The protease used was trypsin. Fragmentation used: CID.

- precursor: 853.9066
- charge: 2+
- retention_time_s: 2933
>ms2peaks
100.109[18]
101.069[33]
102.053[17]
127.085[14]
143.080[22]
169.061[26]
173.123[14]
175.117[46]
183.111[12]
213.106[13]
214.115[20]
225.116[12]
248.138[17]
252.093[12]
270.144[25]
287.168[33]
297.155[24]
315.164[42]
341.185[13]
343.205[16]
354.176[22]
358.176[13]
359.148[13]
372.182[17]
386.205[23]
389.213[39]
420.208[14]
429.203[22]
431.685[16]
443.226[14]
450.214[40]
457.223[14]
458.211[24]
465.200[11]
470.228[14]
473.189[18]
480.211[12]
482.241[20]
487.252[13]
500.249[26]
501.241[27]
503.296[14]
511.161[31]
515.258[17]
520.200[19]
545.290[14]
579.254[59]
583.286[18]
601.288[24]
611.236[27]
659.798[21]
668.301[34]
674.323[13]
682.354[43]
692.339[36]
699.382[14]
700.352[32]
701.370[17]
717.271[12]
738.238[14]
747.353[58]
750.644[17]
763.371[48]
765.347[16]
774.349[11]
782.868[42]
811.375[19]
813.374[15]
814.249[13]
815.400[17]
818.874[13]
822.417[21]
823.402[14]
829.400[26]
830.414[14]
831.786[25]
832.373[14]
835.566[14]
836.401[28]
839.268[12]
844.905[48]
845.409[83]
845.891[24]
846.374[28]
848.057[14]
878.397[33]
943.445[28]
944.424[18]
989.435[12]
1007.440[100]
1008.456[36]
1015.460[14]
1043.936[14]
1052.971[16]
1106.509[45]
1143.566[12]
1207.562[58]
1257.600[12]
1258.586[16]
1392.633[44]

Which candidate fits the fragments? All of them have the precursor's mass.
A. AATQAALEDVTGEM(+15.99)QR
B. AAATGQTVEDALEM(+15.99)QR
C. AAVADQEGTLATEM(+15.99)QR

Candidate B: AAATGQTVEDALEM(+15.99)QR.

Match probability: 99%
Identified fragments: 101.069 [immonium Q] | 102.053 [immonium E] | 143.080 [b2] | 175.117 [y1] | 214.115 [b3] | 287.168 [a4] | 297.155 [b4-H2O] | 315.164 [b4] | 354.176 [b5-H2O] | 372.182 [b5] | 450.214 [y3] | 482.241 [b6-H2O] | 500.249 [b6] | 579.254 [y4] | 583.286 [b7-H2O] | 601.288 [b7] | 659.798 [y11-NH3²⁺] | 668.301 [y11²⁺] | 674.323 [y5-H2O] | 682.354 [b8-H2O] | 692.339 [y5] | 700.352 [b8] | 747.353 [y13²⁺] | 763.371 [y6] | 774.349 [y14-NH3²⁺] | 782.868 [y14²⁺] | 811.375 [b9-H2O] | 829.400 [b9] | 844.905 [precursor-H2O²⁺] | 845.409 [precursor-H2O²⁺ iso1] | 878.397 [y7] | 943.445 [y8-CH4SO] | 944.424 [b10] | 989.435 [y8-H2O] | 1007.440 [y8] | 1015.460 [b11] | 1106.509 [y9] | 1207.562 [y10] | 1257.600 [b13] | 1392.633 [y12]